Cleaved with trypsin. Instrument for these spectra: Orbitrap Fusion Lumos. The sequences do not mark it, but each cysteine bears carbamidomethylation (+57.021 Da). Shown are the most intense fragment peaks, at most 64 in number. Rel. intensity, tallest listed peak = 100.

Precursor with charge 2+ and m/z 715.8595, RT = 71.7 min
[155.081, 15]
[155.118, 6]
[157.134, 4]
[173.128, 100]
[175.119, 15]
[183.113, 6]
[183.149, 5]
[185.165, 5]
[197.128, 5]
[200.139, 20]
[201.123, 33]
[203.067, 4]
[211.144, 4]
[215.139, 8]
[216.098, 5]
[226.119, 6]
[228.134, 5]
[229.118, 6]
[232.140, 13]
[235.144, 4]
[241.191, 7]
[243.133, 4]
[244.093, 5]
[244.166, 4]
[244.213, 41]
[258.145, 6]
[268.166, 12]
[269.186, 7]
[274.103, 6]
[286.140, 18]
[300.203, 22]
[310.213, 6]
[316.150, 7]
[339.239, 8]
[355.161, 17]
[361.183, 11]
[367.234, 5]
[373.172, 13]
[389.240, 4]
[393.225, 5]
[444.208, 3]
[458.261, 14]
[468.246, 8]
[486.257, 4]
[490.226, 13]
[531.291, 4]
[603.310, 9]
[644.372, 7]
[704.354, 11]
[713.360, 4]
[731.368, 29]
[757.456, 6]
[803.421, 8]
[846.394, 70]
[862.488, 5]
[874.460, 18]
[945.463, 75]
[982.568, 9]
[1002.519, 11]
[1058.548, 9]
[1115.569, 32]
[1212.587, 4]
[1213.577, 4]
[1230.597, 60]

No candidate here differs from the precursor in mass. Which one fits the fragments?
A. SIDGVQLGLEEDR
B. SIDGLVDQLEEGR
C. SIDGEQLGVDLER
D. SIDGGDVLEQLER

B

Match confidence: 99%
Fragment ions:
173.13	a_2
175.12	y_1
183.11	b_2-H2O
201.12	b_2
215.14	internal LE-CO
216.10	internal DQ-CO
229.12	internal ID
232.14	y_2
243.13	internal LE
244.09	internal DQ
286.14	internal IDG
316.15	b_3
355.16	b_4-H2O
361.18	y_3
373.17	b_4
458.26	a_5
468.25	b_5-H2O
486.26	b_5
490.23	y_4
603.31	y_5
713.36	y_6-H2O
731.37	y_6
846.39	y_7
945.46	y_8
1058.55	y_9
1115.57	y_10
1212.59	y_11-H2O
1213.58	y_11-NH3
1230.60	y_11